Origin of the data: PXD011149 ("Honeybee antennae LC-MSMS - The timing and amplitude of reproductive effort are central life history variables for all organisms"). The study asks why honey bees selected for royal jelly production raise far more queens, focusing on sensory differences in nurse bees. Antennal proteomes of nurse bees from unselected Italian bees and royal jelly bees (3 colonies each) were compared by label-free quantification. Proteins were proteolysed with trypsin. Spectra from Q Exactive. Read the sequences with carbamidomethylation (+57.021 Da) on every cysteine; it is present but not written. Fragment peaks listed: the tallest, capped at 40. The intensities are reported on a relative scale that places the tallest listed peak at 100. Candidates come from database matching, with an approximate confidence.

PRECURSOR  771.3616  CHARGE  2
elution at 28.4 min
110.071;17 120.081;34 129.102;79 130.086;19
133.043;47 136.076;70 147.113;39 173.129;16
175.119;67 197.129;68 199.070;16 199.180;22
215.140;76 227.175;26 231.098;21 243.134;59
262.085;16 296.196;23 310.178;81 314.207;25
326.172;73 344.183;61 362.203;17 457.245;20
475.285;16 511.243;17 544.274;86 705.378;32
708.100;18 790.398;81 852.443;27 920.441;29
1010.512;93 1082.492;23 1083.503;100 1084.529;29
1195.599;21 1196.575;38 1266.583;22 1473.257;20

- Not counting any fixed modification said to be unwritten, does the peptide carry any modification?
  No, nothing to report.

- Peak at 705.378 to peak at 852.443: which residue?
  Peak-to-peak difference 147.065; matches phenylalanine (F), residue mass 147.068.

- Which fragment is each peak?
  147.113: y1+ +K
362.203: y3+ +QS
475.285: y4+ +L
705.378: y6+ +TE
852.443: y7+ +F
1010.512: y9+ +GT
243.134: b2+ +IE
129.102: y1-H2O+
130.086: y1-NH3+
344.183: y6-H2O++
215.140: a2+
120.081: Imm-F
133.043: Imm-C(cam)

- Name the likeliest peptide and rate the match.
  IECEGTFTELQSK
Posterior probability: 0.99

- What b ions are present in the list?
  b2.

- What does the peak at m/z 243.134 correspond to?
  The peak at m/z 243.134 is assigned to b2+, which represents the first 2 residues (IE), charge 1+.

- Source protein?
  Multidrug resistance-associated protein 4 (413959, A0A7M7GY61), residues 610 to 622.